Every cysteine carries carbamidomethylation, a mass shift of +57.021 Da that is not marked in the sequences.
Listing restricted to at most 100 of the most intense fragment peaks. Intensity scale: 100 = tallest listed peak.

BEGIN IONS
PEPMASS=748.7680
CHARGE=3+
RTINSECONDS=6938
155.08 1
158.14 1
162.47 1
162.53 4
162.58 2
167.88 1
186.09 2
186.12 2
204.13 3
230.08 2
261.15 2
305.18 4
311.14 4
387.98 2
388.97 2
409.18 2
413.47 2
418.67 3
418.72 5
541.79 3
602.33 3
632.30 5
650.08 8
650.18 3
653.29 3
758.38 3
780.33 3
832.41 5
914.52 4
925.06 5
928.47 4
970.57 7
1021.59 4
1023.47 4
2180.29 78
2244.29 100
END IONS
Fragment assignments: 186.12 y2-H2O; 204.13 y2; 305.18 y3; 970.57 b17²⁺; 2244.29 precursor
Call: M(ox)FLRGDSVIVVLRNPLITGK (prob. 60%); something else (prob. 40%)

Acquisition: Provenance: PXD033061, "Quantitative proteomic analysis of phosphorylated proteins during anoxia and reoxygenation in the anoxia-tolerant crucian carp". Origin (species): Carassius carassius. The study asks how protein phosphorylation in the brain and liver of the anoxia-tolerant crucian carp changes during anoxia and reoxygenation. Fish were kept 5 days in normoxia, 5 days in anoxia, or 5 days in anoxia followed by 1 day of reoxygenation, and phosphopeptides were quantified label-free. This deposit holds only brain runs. The sample: material: brain; extract: phosphopeptides (TiO2 enrichment). Digestion enzyme: trypsin. Run on Q Exactive.